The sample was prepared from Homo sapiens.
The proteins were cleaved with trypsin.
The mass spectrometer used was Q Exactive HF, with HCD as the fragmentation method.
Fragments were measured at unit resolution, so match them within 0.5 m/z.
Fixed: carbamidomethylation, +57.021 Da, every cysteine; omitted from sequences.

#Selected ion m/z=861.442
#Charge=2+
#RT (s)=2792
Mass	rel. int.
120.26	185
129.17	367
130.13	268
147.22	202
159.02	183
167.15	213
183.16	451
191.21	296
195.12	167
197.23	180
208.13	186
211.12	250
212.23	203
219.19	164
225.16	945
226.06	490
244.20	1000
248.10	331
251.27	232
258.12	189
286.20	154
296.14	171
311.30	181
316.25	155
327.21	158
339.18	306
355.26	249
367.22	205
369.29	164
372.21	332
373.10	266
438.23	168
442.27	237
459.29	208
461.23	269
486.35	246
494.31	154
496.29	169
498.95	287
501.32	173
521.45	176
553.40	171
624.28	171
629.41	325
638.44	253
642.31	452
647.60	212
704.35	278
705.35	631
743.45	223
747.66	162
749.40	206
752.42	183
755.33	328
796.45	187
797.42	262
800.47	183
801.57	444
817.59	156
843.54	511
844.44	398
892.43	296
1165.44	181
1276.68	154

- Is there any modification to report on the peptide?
  No, nothing to report.

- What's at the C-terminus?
  K (lysine).

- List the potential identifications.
  AFPLQCIHIAEGHTK
Reliability: 99%
Runners-up: none

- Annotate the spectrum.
  147.22 y1+, 248.10 y2+, 442.27 y4+, 642.31 y6+, 755.33 y7+, 892.43 y8+, 1165.44 y10+, 647.60 y11++, 752.42 y13++, 219.19 b2+, 316.25 b3+, 129.17 y1-H2O+, 367.22 y3-H2O+, 624.28 y6-H2O+, 191.21 a2+, 120.26 imm. F

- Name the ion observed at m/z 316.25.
  m/z 316.25, ion b3+, the first 3 residues (AFP), charge 1+.

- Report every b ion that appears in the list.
  b2 and b3.

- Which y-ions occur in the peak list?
  y1, y2, y4, y6, y7, y8, y10, y11 and y13.

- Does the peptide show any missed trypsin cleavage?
  There are none.